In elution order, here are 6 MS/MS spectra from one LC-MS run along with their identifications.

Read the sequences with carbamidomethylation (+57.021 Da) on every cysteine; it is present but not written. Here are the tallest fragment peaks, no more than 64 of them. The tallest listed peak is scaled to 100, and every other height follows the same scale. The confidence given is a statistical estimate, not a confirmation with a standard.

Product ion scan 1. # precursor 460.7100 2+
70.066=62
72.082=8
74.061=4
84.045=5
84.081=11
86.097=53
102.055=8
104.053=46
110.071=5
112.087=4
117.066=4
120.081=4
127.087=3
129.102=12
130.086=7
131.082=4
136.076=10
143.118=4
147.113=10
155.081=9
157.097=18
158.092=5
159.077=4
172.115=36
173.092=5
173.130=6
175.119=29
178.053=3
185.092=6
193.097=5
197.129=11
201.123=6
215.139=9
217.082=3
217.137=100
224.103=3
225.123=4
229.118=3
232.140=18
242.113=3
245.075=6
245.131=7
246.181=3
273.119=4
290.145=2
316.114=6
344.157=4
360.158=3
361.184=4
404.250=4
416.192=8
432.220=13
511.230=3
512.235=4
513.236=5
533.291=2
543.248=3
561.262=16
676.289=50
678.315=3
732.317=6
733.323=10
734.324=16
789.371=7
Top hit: MIDEAADR (prob. 0.99)
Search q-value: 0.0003; Precursor neutral mass: 919.405 Da; Residues whose order the peaks leave open: none
What each peak is: 84.05 imm E-H2O, 86.10 imm L/I, 102.06 imm E, 104.05 imm M, 112.09 imm R-NH3, 158.09 y1-NH3, 175.12 y1, 201.12 internal ID-CO, 217.08 internal DE-CO, 217.14 a2, 229.12 internal ID, 245.08 internal DE, 245.13 b2, 273.12 y2-NH3, 290.15 y2, 316.11 internal DEA, 344.16 y3-NH3, 360.16 b3, 361.18 y3, 432.22 y4, 543.25 y5-H2O, 561.26 y5, 676.29 y6, 789.37 y7

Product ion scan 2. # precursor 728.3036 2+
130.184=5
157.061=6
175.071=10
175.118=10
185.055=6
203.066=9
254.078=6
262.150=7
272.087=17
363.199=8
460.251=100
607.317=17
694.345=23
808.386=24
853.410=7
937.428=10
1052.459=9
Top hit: DSSNDENSFPTSR (prob. 0.99)
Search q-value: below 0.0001; Precursor neutral mass: 1454.593 Da; Residues whose order the peaks leave open: D1-S2, S3-N4
What each peak is: 175.07 a2, 175.12 y1, 185.06 b2-H2O, 203.07 b2, 262.15 y2, 272.09 b3-H2O, 363.20 y3, 460.25 y4, 607.32 y5, 694.35 y6, 808.39 y7, 937.43 y8, 1052.46 y9

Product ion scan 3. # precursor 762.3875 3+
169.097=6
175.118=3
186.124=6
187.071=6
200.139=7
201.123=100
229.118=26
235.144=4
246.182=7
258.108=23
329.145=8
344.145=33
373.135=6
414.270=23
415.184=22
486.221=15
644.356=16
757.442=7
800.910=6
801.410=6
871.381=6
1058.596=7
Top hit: DIDAAAKPTDTEDGKLETPAVK (prob. 0.90)
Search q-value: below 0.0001; Precursor neutral mass: 2284.141 Da; Residues whose order the peaks leave open: D1-I2, A6-K7, P8-K15, E17-T18, P19-A20, V21-K22
What each peak is: 169.10 internal PA, 186.12 internal GK, 187.07 internal DA, 200.14 internal AK, 201.12 a2, 229.12 b2, 246.18 y2, 258.11 internal DAA, 329.15 internal DAAA, 344.15 b3, 414.27 y4, 415.18 b4, 486.22 b5, 644.36 y6, 757.44 y7, 800.91 y15++, 801.41 y15++ isotope

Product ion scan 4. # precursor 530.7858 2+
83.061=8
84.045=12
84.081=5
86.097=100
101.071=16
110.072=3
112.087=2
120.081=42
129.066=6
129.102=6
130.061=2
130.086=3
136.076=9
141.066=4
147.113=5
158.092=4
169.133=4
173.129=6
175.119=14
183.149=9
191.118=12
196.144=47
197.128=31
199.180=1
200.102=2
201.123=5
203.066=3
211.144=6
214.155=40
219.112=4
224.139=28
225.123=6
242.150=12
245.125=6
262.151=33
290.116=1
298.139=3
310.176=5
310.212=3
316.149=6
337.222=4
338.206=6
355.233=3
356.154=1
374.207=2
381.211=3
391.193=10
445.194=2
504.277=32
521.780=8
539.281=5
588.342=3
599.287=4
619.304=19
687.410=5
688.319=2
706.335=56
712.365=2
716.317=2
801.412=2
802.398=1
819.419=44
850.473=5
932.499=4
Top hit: QLLSDLESR (prob. 0.99)
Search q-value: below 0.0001; Precursor neutral mass: 1059.557 Da; Residues whose order the peaks leave open: none
What each peak is: 84.05 imm E-H2O, 86.10 imm L/I, 101.07 a1, 112.09 imm R-NH3, 158.09 y1-NH3, 173.13 internal LS-CO, 175.12 y1, 201.12 internal LS, 203.07 internal SD, 214.16 a2, 224.14 b2-H2O, 225.12 b2-NH3, 242.15 b2, 245.13 y2-NH3, 262.15 y2, 298.14 internal LSD-H2O, 316.15 internal LSD, 337.22 b3-H2O, 338.21 b3-NH3, 355.23 b3, 391.19 y3, 445.19 internal SDLE, 504.28 y4, 521.78 p-H2O++, 539.28 b5-H2O, 619.30 y5, 688.32 y6-H2O, 706.34 y6, 801.41 y7-H2O, 802.40 y7-NH3, 819.42 y7, 932.50 y8

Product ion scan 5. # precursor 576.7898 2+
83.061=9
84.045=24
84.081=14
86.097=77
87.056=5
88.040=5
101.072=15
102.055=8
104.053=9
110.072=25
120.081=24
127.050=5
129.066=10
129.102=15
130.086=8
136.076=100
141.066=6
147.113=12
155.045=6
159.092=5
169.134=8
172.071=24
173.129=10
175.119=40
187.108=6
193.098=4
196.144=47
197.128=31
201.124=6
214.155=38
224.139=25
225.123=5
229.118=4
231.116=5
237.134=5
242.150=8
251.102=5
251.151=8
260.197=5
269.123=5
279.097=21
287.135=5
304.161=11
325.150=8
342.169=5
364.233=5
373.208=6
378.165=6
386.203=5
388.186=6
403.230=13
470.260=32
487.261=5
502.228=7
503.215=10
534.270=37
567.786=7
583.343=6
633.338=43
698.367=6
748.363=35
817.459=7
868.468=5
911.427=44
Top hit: QLYDVMVER (prob. 0.99)
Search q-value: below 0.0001; Precursor neutral mass: 1151.565 Da; Residues whose order the peaks leave open: Q1-L2
What each peak is: 84.05 imm E-H2O, 86.10 imm L/I, 88.04 imm D, 101.07 a1, 102.06 imm E, 104.05 imm M, 136.08 imm Y, 175.12 y1, 201.12 internal VE-CO, 214.16 a2, 224.14 b2-H2O, 225.12 b2-NH3, 229.12 internal VE, 231.12 internal VM, 242.15 b2, 251.10 internal YD-CO, 279.10 internal YD, 287.14 y2-NH3, 304.16 y2, 378.17 internal YDV, 386.20 y3-NH3, 388.19 b3-NH3, 403.23 y3, 502.23 b4-H2O, 503.22 b4-NH3, 534.27 y4, 567.79 p-H2O++, 633.34 y5, 748.36 y6, 911.43 y7

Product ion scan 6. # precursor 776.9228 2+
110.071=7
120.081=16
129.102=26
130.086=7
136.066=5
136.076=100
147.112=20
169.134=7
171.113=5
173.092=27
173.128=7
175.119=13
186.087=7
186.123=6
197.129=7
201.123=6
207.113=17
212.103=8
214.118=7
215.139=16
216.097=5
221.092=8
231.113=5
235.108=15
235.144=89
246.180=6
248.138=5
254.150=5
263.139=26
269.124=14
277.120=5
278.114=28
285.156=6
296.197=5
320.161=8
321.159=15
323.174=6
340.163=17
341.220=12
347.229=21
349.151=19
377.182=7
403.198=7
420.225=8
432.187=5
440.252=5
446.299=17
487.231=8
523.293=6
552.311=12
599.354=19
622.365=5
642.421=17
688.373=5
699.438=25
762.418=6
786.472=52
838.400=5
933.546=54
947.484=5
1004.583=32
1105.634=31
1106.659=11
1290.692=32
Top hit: VYGGATAFSGPVVTVK (prob. 0.99)
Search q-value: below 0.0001; Precursor neutral mass: 1551.831 Da; Residues whose order the peaks leave open: V1-Y2, P11-V12
What each peak is: 120.08 imm F, 129.10 y1-H2O, 130.09 y1-NH3, 136.08 imm Y, 147.11 y1, 169.13 internal PV-CO, 173.09 internal AT, 173.13 internal VT-CO, 186.09 internal GGA, 197.13 internal PV, 201.12 internal VT, 207.11 internal FS-CO, 221.09 internal YG, 235.11 internal FS, 235.14 a2, 246.18 y2, 254.15 internal GPV, 263.14 b2, 278.11 internal YGG, 296.20 internal PVV, 320.16 b3, 347.23 y3, 349.15 internal YGGA, 377.18 b4, 446.30 y4, 642.42 y6, 699.44 y7, 786.47 y8, 933.55 y9, 1004.58 y10, 1105.63 y11, 1290.69 y14

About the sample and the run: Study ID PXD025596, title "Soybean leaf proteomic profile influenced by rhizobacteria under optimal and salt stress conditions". The sample was prepared from Glycine max. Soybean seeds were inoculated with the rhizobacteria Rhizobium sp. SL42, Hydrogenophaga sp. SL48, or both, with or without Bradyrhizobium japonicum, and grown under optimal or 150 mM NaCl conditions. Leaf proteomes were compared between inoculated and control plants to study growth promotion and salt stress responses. Sample conditions: material: leaf; setting: growth chamber, vermiculite; time: 28 days after planting. The sample was digested using trypsin. Run on Q Exactive HF.